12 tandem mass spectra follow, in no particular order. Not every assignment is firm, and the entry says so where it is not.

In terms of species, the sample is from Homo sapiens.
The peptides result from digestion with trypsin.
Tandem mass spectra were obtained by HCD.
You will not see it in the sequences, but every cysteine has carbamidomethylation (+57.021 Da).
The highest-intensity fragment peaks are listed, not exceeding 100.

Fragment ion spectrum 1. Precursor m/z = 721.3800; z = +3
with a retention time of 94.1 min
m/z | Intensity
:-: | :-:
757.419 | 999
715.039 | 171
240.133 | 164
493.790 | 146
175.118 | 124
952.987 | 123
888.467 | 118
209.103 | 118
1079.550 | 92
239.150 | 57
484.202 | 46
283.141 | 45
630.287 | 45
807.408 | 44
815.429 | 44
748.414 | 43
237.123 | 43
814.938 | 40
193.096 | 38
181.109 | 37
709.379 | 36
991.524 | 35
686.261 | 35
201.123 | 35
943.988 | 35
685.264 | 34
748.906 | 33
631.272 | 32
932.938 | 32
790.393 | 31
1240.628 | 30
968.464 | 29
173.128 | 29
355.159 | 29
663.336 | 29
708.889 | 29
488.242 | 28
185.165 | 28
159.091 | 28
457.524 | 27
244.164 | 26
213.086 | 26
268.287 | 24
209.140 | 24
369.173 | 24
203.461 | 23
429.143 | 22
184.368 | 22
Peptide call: QKEFDPTITDASLSLPSRR picked at isotope +1
Conf.: 0.90
Protein: Caldesmon (CALD1, Q05682)
Species: Homo sapiens
Neutral mass: 2161.118 Da (M+1 peak)
Peak annotations: 173.128 -> int. SL-28 | 175.118 -> y1 | 201.123 -> int. SL | 213.086 -> int. DP | 239.150 -> b2-18 | 240.133 -> b2-17 | 369.173 -> b3-17 | 493.790 -> y9^2 | 630.287 -> b5-18 | 631.272 -> b5-17 | 708.889 -> y13^2 | 715.039 -> prec-18^3 | 748.414 -> y14-18^2 | 748.906 -> y14-17^2 | 757.419 -> y14^2 | 814.938 -> y15^2 | 888.467 -> y16^2 | 943.988 -> y17-18^2 | 952.987 -> y17^2

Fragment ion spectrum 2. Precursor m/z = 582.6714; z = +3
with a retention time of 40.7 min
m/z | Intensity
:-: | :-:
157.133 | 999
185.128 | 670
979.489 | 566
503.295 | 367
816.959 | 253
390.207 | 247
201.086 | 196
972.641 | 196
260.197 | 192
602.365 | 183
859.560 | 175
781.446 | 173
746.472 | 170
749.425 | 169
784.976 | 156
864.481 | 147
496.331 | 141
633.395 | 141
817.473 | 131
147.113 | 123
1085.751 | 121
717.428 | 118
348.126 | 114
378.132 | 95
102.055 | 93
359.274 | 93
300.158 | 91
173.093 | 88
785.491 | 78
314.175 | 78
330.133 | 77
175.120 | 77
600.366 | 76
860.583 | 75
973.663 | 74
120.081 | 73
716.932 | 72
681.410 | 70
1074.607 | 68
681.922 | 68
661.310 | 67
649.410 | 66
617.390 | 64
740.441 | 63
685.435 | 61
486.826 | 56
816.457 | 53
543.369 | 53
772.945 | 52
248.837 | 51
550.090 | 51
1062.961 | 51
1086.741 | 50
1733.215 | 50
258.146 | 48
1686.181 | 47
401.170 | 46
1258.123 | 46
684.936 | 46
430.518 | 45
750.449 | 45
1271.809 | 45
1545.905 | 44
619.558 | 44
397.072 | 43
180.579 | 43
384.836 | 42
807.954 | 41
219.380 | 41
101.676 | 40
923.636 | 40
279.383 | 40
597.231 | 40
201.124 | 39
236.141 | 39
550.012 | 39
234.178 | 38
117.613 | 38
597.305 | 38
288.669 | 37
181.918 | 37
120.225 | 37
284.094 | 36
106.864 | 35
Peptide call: LAEAEM[Oxidation]LLLLHHVLK
Conf.: 0.99
Neutral mass: 1744.992 Da
Peak annotations: 102.055 -> Imm-E | 147.113 -> y1 | 157.133 -> a2 | 185.128 -> b2 | 260.197 -> y2 | 314.175 -> b3 | 330.133 -> int. EAE | 348.126 -> int. AEM[Oxidation] | 359.274 -> y3 | 401.170 -> int. AEAE | 486.826 -> y8^2 | 496.331 -> y4 | 543.369 -> y9^2 | 633.395 -> y5 | 649.410 -> y11-64^2 | 681.410 -> y11^2 | 716.932 -> y12^2 | 717.428 -> y12^2 iso1 | 746.472 -> y6 | 772.945 -> y13-17^2 | 781.446 -> y13^2 | 807.954 -> y14-18^2 | 816.959 -> y14^2 | 859.560 -> y7 | 972.641 -> y8 | 1085.751 -> y9
Probable second peptide in the scan: ALDDFVLGSAR (2+), giving 175.120 -> y1 | 300.158 -> b3 | 503.295 -> y5 | 602.365 -> y6 | 979.489 -> y9

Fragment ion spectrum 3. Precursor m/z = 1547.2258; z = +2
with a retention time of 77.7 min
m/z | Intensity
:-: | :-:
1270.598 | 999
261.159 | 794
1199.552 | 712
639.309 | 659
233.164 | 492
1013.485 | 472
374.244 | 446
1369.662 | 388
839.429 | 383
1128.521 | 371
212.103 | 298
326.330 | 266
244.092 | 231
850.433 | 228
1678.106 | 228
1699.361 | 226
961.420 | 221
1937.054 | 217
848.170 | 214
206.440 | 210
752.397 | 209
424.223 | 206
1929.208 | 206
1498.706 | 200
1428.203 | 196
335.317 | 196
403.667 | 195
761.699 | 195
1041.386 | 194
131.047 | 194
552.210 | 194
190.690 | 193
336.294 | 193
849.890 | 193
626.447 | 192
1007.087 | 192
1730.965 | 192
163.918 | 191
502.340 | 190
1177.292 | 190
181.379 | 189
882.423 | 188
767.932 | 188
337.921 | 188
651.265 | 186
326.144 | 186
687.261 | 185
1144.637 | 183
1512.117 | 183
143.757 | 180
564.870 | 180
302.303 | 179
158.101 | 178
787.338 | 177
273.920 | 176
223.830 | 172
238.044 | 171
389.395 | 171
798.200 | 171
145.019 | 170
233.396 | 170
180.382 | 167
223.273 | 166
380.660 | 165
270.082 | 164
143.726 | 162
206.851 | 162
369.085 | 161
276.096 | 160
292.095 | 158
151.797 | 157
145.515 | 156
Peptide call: FLLYTNENPNNFQEVAADSSSISGSNFK
Conf.: 0.90
Protein: Pancreatic triacylglycerol lipase (PNLIP, P16233)
Species: Homo sapiens
Neutral mass: 3092.437 Da
Peak annotations: 233.164 -> a2 | 261.159 -> b2 | 326.144 -> int. NPN | 374.244 -> b3 | 639.309 -> y6 | 752.397 -> b6 | 839.429 -> y8 | 1013.485 -> y10 | 1128.521 -> y11 | 1199.552 -> y12 | 1270.598 -> y13 | 1369.662 -> y14 | 1498.706 -> y15

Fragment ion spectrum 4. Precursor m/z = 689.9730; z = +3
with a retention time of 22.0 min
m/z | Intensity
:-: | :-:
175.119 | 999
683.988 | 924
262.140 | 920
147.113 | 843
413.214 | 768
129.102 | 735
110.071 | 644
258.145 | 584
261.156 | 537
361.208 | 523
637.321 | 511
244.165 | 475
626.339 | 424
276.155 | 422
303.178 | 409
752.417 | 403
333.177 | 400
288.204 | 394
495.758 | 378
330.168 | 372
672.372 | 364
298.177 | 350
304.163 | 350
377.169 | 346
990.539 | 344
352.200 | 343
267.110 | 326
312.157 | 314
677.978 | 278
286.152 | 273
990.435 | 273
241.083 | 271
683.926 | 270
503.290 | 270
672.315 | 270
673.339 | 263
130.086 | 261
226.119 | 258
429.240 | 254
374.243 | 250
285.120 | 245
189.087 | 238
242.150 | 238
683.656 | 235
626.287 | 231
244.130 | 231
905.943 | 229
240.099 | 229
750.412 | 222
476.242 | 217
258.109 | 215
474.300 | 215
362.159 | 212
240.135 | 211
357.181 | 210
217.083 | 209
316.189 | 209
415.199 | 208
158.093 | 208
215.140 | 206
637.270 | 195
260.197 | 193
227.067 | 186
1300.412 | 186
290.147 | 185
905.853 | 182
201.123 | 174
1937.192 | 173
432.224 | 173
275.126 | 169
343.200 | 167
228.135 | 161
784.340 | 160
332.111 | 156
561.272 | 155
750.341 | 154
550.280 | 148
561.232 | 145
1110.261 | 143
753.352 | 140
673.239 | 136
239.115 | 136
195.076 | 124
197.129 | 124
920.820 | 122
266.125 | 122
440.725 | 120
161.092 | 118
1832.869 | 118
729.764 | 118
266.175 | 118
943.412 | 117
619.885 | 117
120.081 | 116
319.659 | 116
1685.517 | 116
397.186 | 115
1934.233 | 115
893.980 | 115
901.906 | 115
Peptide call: QEEEREQGSDEISHHEK picked at isotope +1
Conf.: 0.90
Protein: Caldesmon (CALD1, Q05682)
Species: Homo sapiens
Neutral mass: 2066.897 Da (M+1 peak)
Peak annotations: 110.071 -> Imm-H | 129.102 -> y1-18 | 130.086 -> y1-17 | 147.113 -> y1 | 240.099 -> b2-18 | 241.083 -> b2-17 | 258.109 -> b2 | 258.145 -> y2-18 | 276.155 -> y2 | 413.214 -> y3

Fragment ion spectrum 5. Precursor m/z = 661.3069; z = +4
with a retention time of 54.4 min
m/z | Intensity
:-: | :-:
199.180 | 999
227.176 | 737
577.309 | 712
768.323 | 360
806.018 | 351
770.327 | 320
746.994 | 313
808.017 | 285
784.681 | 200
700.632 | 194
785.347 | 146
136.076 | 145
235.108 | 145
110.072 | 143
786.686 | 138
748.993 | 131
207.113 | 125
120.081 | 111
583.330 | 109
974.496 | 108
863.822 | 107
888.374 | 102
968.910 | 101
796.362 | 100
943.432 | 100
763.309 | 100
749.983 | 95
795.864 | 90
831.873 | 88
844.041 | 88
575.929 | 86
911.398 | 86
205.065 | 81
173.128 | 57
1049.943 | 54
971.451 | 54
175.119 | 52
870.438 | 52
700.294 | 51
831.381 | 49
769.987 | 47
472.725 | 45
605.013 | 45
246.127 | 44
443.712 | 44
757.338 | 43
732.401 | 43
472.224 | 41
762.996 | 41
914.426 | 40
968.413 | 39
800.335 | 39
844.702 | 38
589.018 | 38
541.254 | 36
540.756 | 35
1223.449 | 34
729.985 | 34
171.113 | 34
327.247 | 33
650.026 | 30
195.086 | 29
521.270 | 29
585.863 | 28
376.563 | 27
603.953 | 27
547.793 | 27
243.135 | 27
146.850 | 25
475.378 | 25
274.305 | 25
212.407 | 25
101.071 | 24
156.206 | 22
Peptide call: ILIGM[Oxidation]YNCAHEMLHGHGDPSFAR
Conf.: 0.99
Protein: Nck-associated protein 1-like (NCKAP1L, P55160)
Species: Homo sapiens
Neutral mass: 2641.198 Da
Peak annotations: 110.072 -> Imm-H | 120.081 -> Imm-F | 136.076 -> Imm-Y | 171.113 -> int. IG | 175.119 -> y1 | 195.086 -> int. HG | 199.180 -> a2 | 205.065 -> int. GM[Oxidation] | 207.113 -> int. SF-28 | 227.176 -> b2 | 235.108 -> int. SF | 443.712 -> y8^2 | 472.224 -> y9^2 | 472.725 -> y9^2 iso1 | 540.756 -> y10^2 | 541.254 -> y10^2 iso1 | 577.309 -> y5 | 700.294 -> y18^3 | 768.323 -> y20^3 | 795.864 -> y14^2 | 796.362 -> y14^2 iso1 | 806.018 -> y21^3 | 831.381 -> y15^2 | 911.398 -> y16^2 | 943.432 -> y9 | 968.413 -> y17^2 | 1049.943 -> y18^2

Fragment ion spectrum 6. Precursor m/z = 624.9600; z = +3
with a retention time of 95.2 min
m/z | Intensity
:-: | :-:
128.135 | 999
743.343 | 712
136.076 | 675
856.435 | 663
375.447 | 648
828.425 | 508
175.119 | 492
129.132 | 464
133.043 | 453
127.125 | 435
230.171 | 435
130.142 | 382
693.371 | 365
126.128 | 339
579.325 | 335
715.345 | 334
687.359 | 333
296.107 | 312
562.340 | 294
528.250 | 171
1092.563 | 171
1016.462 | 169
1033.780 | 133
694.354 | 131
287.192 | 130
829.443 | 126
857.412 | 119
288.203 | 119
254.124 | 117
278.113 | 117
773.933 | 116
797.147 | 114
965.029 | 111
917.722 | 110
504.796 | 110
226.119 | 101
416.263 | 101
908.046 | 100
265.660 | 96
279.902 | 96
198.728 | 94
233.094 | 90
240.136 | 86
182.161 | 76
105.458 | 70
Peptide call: NREQASGLCYNYQIR picked at isotope +1
Conf.: 0.45
Other contenders: NREQASGLCYN[Deamidated]YQIR, 0.45
Protein: Mucin-5AC (MUC5AC, P98088)
Species: Homo sapiens
Neutral mass: 1871.858 Da (M+1 peak)
Peak annotations (top candidate): 133.043 -> Imm-C(cam) | 136.076 -> Imm-Y | 175.119 -> y1 | 254.124 -> b2-17 | 288.203 -> y2 | 416.263 -> y3 | 528.250 -> b4 | 579.325 -> y4 | 693.371 -> y5 | 715.345 -> a7 | 743.343 -> b7 | 856.435 -> b8 | 1016.462 -> b9

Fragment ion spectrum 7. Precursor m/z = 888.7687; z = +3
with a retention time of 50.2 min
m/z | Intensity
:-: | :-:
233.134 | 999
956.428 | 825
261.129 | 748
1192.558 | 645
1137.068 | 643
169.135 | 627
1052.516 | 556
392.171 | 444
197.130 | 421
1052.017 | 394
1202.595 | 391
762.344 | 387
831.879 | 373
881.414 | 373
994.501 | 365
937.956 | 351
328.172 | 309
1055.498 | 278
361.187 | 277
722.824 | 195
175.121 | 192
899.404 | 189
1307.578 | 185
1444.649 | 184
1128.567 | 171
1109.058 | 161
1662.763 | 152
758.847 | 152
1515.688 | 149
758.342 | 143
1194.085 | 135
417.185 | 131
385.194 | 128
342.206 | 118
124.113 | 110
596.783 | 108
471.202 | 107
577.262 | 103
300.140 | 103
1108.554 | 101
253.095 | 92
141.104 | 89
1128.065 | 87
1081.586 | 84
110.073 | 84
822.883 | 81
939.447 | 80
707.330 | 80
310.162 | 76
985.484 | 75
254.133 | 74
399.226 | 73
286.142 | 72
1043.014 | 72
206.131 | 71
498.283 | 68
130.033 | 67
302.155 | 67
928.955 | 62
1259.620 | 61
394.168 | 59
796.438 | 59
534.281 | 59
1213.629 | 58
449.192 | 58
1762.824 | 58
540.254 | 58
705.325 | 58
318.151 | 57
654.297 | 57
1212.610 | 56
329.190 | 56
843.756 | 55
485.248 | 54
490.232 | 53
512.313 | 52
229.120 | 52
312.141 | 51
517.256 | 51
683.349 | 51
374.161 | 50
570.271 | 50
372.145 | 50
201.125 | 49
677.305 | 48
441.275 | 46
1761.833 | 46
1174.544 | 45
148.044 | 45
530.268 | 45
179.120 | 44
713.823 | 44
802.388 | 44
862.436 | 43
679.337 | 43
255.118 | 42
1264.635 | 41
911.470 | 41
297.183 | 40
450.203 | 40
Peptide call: M[Oxidation]LMGLDLLVFAHDHVGHGQSEGER
Conf.: 0.99
Protein: Monoglyceride lipase (MGLL, Q99685)
Species: Homo sapiens
Neutral mass: 2663.284 Da
Peak annotations: 110.073 -> Imm-H | 175.121 -> y1 | 197.130 -> b2-64 | 201.125 -> int. LD-28 | 229.120 -> int. LD | 233.134 -> a2 | 253.095 -> int. HD | 261.129 -> b2 | 286.142 -> int. GLD | 302.155 -> int. LMG | 328.172 -> b3-64 | 342.206 -> int. LDL | 361.187 -> y3 | 374.161 -> b3-18 | 385.194 -> b4-64 | 392.171 -> b3 | 399.226 -> int. GLDL | 417.185 -> int. MGLD | 441.275 -> int. DLLV | 449.192 -> b4 | 450.203 -> y8^2 | 471.202 -> int. FAHD | 490.232 -> y4 | 498.283 -> b5-64 | 577.262 -> y5 | 596.783 -> y11^2 | 654.297 -> y12^2 | 677.305 -> b6 | 705.325 -> y6 | 713.823 -> y13-18^2 | 722.824 -> y13^2 | 758.342 -> y14^2 | 758.847 -> y14^2 iso1 | 762.344 -> y7 | 822.883 -> y15-18^2 | 831.879 -> y15^2 | 881.414 -> y16^2 | 899.404 -> y8 | 928.955 -> y17-18^2 | 937.956 -> y17^2 | 956.428 -> y9 | 985.484 -> y18-18^2 | 994.501 -> y18^2 | 1043.014 -> y19-18^2 | 1052.017 -> y19^2 | 1052.516 -> y19^2 iso1 | 1055.498 -> y10 | 1108.554 -> y20^2 | 1109.058 -> y20^2 iso1 | 1128.065 -> y21-18^2 | 1128.567 -> y21-17^2 | 1137.068 -> y21^2 | 1174.544 -> y11-18 | 1192.558 -> y11 | 1194.085 -> y22-17^2 | 1202.595 -> y22^2 | 1307.578 -> y12 | 1444.649 -> y13 | 1515.688 -> y14 | 1662.763 -> y15 | 1761.833 -> y16 | 1762.824 -> y16 iso1

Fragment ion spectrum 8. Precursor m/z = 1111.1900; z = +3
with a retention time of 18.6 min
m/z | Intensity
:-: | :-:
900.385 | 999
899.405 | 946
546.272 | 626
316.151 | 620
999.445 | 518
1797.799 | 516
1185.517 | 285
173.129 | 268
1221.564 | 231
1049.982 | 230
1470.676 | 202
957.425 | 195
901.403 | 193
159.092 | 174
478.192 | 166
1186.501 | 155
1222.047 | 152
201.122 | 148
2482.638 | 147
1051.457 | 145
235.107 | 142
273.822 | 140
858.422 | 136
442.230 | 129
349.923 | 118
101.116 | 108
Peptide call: SLDFNTLVDNISVDPETGDLWVGCHPNGMK picked at isotope +1
Conf.: 0.85
Protein: Serum paraoxonase/arylesterase 1 (PON1, P27169)
Species: Homo sapiens
Neutral mass: 3330.548 Da (M+1 peak)
Peak annotations: 159.092 -> Imm-W | 173.129 -> a2 | 201.122 -> b2 | 316.151 -> b3 | 442.230 -> int. LVDN | 478.192 -> int. DFNT | 546.272 -> y5 | 899.405 -> y16^2 | 900.385 -> y8 | 999.445 -> y9 | 1049.982 -> y19^2 | 1185.517 -> y10 | 1470.676 -> y13 | 1797.799 -> y16

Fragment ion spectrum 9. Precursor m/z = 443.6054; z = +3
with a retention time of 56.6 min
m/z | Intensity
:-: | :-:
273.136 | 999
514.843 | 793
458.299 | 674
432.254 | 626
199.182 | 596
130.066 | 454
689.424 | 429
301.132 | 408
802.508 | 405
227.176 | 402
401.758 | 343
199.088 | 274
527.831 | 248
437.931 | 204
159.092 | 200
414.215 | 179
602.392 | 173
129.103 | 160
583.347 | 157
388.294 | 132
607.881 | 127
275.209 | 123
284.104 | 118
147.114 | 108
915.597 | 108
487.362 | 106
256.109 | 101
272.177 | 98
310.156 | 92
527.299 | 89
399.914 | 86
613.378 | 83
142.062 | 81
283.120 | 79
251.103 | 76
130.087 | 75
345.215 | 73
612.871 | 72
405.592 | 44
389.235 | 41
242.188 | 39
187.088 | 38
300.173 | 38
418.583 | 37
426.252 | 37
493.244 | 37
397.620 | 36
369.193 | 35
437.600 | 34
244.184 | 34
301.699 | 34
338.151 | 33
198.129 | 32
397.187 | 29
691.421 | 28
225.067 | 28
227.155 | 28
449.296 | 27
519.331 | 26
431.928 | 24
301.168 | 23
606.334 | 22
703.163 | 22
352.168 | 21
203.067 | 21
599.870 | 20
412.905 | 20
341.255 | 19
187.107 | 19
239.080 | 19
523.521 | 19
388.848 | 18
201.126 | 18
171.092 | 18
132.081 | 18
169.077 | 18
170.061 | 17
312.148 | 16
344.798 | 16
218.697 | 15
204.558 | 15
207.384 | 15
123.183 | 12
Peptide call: NWLLLSDVLKK
Conf.: 0.99
Protein: BCL-6 corepressor (BCOR, Q6W2J9)
Species: Homo sapiens
Neutral mass: 1327.794 Da
Peak annotations: 129.103 -> y1-18 | 130.087 -> y1-17 | 147.114 -> y1 | 159.092 -> Imm-W | 199.182 -> int. LL-28 | 201.126 -> int. LS | 203.067 -> int. SD | 227.176 -> int. LL | 242.188 -> int. LK | 244.184 -> y4^2 | 272.177 -> int. WL-28 | 273.136 -> a2 | 275.209 -> y2 | 283.120 -> b2-18 | 284.104 -> b2-17 | 300.173 -> int. WL | 301.132 -> b2 | 301.699 -> y5^2 | 341.255 -> int. VLK | 345.215 -> y6^2 | 388.294 -> y3 | 397.187 -> b3-17 | 401.758 -> y7^2 | 405.592 -> y10^3 | 414.215 -> b3 | 437.600 -> prec-18^3 | 437.931 -> prec-17^3 | 449.296 -> y8-18^2 | 458.299 -> y8^2 | 487.362 -> y4 | 514.843 -> y9^2 | 527.299 -> b4 | 602.392 -> y5 | 607.881 -> y10^2 | 689.424 -> y6 | 802.508 -> y7 | 915.597 -> y8

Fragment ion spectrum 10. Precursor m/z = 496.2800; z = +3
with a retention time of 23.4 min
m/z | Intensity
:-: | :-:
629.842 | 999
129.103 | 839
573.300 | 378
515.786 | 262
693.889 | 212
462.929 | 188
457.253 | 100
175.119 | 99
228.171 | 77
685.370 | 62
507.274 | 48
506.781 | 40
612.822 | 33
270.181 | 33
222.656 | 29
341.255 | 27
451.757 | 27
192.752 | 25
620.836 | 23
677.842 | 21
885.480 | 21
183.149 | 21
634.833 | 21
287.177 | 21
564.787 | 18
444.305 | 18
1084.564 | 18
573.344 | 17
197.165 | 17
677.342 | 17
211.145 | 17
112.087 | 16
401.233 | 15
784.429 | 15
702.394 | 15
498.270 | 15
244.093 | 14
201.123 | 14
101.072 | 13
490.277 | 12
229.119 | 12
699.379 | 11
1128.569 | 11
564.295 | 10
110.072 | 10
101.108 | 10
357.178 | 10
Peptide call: VKIDQTVEELRR picked at isotope +1
Conf.: 0.90
Protein: Apolipoprotein A-IV (APOA4, P06727)
Species: Homo sapiens
Neutral mass: 1485.818 Da (M+1 peak)
Peak annotations: 101.072 -> Imm-Q | 101.108 -> Imm-K | 112.087 -> Imm-R-17 | 175.119 -> y1 | 201.123 -> int. TV | 211.145 -> b2-17 | 222.656 -> y3^2 | 228.171 -> b2 | 229.119 -> int. ID | 244.093 -> int. DQ | 287.177 -> y4^2 | 341.255 -> b3 | 357.178 -> int. IDQ | 401.233 -> y6^2 | 444.305 -> y3 | 451.757 -> y7^2 | 457.253 -> b8^2 | 462.929 -> y11^3 | 490.277 -> prec-17^3 | 506.781 -> y8-18^2 | 507.274 -> y8-17^2 | 515.786 -> y8^2 | 564.295 -> y9-18^2 | 564.787 -> y9-17^2 | 573.300 -> y9^2 | 573.344 -> y4 | 620.836 -> y10-18^2 | 629.842 -> y10^2 | 685.370 -> y5-17 | 693.889 -> y11^2 | 702.394 -> y5 | 784.429 -> y6-17 | 885.480 -> y7-17 | 1128.569 -> y9-17

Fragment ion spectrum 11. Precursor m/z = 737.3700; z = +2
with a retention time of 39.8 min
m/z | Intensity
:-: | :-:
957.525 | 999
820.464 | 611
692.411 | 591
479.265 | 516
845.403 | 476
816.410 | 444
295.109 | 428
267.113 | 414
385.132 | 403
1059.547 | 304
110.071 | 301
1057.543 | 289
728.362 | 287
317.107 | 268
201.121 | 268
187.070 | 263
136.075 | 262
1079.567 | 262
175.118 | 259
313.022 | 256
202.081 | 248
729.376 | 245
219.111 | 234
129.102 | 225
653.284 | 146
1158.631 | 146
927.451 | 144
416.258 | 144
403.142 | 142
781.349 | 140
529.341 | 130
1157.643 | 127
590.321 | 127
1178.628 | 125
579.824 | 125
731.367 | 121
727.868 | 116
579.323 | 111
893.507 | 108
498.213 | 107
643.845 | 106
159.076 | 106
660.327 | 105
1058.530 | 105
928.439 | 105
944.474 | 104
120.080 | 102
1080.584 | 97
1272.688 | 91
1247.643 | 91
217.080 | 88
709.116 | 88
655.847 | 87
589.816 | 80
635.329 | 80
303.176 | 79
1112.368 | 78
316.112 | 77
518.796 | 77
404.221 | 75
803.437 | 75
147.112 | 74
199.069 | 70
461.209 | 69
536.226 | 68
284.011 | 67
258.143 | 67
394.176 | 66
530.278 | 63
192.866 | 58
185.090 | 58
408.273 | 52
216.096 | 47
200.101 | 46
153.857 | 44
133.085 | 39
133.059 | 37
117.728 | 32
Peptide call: DAESIHQYLLQR picked at isotope +1
Conf.: 0.90
Protein: Puromycin-sensitive aminopeptidase (NPEPPS, P55786)
Species: Homo sapiens
Neutral mass: 1472.725 Da (M+1 peak)
Peak annotations: 110.071 -> Imm-H | 136.075 -> Imm-Y | 159.076 -> a2 | 175.118 -> y1 | 187.070 -> b2 | 199.069 -> int. ES-18 | 201.121 -> int. SI | 217.080 -> int. ES | 303.176 -> y2 | 316.112 -> b3 | 385.132 -> b4-18 | 403.142 -> b4 | 416.258 -> y3 | 479.265 -> y7^2 | 498.213 -> b5-18 | 529.341 -> y4 | 579.323 -> y9^2 | 579.824 -> y9^2 iso1 | 635.329 -> y10-17^2 | 643.845 -> y10^2 | 653.284 -> b6 | 692.411 -> y5 | 727.868 -> prec-18^2 | 728.362 -> prec-17^2 | 781.349 -> b7 | 803.437 -> y6-17 | 820.464 -> y6 | 957.525 -> y7 | 1157.643 -> y9

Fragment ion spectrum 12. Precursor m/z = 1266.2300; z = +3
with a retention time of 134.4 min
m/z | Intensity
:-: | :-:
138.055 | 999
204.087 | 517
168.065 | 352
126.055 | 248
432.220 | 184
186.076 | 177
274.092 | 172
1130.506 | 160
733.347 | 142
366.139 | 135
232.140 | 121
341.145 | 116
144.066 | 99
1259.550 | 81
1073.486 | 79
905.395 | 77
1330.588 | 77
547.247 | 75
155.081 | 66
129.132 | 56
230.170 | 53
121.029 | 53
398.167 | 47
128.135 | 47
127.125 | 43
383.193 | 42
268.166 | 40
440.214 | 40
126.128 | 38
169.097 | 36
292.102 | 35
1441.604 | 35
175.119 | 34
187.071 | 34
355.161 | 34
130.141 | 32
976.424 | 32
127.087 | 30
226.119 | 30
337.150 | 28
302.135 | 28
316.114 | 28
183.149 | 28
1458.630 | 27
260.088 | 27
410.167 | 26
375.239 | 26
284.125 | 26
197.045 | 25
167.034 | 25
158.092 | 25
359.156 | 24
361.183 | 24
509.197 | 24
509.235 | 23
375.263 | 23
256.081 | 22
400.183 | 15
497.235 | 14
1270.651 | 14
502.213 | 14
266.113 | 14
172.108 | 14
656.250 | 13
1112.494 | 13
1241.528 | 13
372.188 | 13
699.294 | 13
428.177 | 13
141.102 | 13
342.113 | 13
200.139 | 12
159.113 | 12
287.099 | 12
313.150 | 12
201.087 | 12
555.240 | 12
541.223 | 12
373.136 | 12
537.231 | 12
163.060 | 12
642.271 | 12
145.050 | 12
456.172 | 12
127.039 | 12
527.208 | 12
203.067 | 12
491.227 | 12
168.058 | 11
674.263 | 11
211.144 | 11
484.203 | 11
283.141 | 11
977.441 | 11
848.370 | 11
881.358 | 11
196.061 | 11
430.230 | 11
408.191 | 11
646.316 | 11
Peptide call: VGDSVDAEGPAGDSVDAEGPLGDNIQAEGPAGDSVDAEGR picked at isotope +1
Conf.: 0.90
Protein: Chloride intracellular channel protein 6 (CLIC6, Q96NY7)
Species: Homo sapiens
Neutral mass: 3795.668 Da (M+1 peak)
Peak annotations: 158.092 -> y1-17 | 175.119 -> y1 | 226.119 -> int. GPA | 232.140 -> y2 | 260.088 -> int. GDS | 266.113 -> int. EGP-18 | 268.166 -> int. GPL | 283.141 -> int. GPAG | 284.125 -> int. EGP | 287.099 -> int. GDN | 302.135 -> int. DSV | 316.114 -> int. DAE | 341.145 -> b4-18 | 355.161 -> int. AEGP | 359.156 -> b4 | 361.183 -> y3 | 373.136 -> int. DAEG | 383.193 -> int. PLGD | 400.183 -> int. LGDN | 428.177 -> int. PAGDS | 432.220 -> y4 | 440.214 -> b5-18 | 497.235 -> int. PLGDN | 547.247 -> y5 | 555.240 -> b6-18 | 646.316 -> y6 | 733.347 -> y7 | 848.370 -> y8 | 905.395 -> y9 | 976.424 -> y10 | 977.441 -> y20-17^2 | 1073.486 -> y11 | 1112.494 -> y12-18 | 1130.506 -> y12 | 1241.528 -> y13-18 | 1259.550 -> y13 | 1330.588 -> y14